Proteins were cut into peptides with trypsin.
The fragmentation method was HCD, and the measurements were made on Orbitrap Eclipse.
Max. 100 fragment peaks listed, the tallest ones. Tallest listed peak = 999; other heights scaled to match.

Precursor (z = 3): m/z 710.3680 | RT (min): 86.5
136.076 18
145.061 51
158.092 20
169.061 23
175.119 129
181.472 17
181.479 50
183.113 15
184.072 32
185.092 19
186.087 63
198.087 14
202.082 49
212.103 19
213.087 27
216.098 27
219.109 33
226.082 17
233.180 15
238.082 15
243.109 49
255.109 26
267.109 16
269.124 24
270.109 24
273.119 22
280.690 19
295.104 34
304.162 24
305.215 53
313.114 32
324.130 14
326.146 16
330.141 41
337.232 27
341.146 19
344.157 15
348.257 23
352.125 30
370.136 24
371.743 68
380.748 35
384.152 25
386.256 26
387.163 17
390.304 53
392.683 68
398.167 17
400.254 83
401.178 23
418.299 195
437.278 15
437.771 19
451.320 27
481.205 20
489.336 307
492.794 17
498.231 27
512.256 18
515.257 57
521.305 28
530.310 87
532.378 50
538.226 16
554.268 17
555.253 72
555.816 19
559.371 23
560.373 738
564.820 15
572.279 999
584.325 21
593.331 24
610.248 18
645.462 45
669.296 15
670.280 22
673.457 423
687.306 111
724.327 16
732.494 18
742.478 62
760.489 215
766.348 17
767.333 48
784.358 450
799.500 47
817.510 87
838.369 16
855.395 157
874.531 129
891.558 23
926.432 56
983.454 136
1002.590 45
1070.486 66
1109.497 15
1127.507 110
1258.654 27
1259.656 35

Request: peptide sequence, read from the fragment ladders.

At charge 3+, a precursor m/z of 710.3680 gives a neutral mass of 2128.082 Da.

Reading from the C-terminal end, the y series starts at water plus a proton (19.018):
y1 175.119: +156.101 = R
y2 304.162: +129.043 = E
y4 515.257: +211.095 = a gap that may be N + P (this step gives no order)
y5 572.279: +57.022 = G
y6 687.306: +115.027 = D
y7 784.358: +97.052 = P
y8 855.395: +71.037 = A
y9 926.432: +71.037 = A
y10 983.454: +57.022 = G
y11 1070.486: +87.032 = S
y12 1127.507: +57.021 = G
Taking the last y ion from MH+ leaves 1001.58 = a gap, not read here

b-ion series, N-terminus onward, starting at 1.007 (a proton):
b1 418.299: +417.292 = L/I with the terminal +304.21
b2 489.336: +71.037 = A
b3 560.373: +71.037 = A
b4 673.457: +113.084 = L/I
b5 760.489: +87.032 = S
b6 817.510: +57.021 = G
b7 874.531: +57.021 = G
b8 1002.590: +128.059 = Q

These steps get as far as (+304.21)-LAALSGGQGSGAAPDG[211.095 Da]ER, leaving the gaps open. L stands for leucine or isoleucine, which have the same mass.

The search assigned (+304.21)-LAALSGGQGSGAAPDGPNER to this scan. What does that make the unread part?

Gap 211.095 -> PN (211.096)
Total: 2128.083 Da calculated, 2128.082 Da from the precursor.

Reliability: very high, 99%
Peak labels: y(1)+ (175.119) | y(2)+ (304.162) | y(4)+ (515.257) | y(5)+ (572.279) | y(6)+ (687.306) | y(6)++ (344.157) | y(7)+ (784.358) | y(7)++ (392.683) | y(8)+ (855.395) | y(9)+ (926.432) | y(10)+ (983.454) | y(11)+ (1070.486) | y(12)+ (1127.507) | b(1)+ (418.299) | b(2)+ (489.336) | b(3)+ (560.373) | b(4)+ (673.457) | b(5)+ (760.489) | b(6)+ (817.510) | b(7)+ (874.531) | b(8)+ (1002.590) | y(1)-NH3+ (158.092) | y(3)-NH3+ (401.178) | y(4)-NH3+ (498.231) | y(5)-H2O+ (554.268) | y(5)-NH3+ (555.253) | y(6)-H2O+ (669.296) | y(6)-NH3+ (670.280) | y(7)-H2O+ (766.348) | y(7)-NH3+ (767.333) | y(8)-NH3+ (838.369) | y(12)-H2O+ (1109.497) | b(5)-H2O+ (742.478) | b(6)-H2O+ (799.500) | a(1)+ (390.304) | a(3)+ (532.378) | a(4)+ (645.462) | a(5)+ (732.494) | internal SG (145.061) | internal SGG-H2O (184.072) | internal PD-CO (185.092) | internal GQ (186.087) | internal SGA-H2O (198.087) | internal SGG (202.082) | internal PN (212.103) | internal PD (213.087) | internal SGA (216.098) | internal GGQ (243.109) | internal QGS-H2O (255.109) | internal GPN (269.124) | internal PDG (270.109) | internal QGS (273.119) | internal SGGQ (330.141) | internal PNE (341.146) | internal DGPN (384.152) | internal GPNE (398.167) | internal PDGPN (481.205) | internal PDGPNE (610.248) | tag ion (305.215)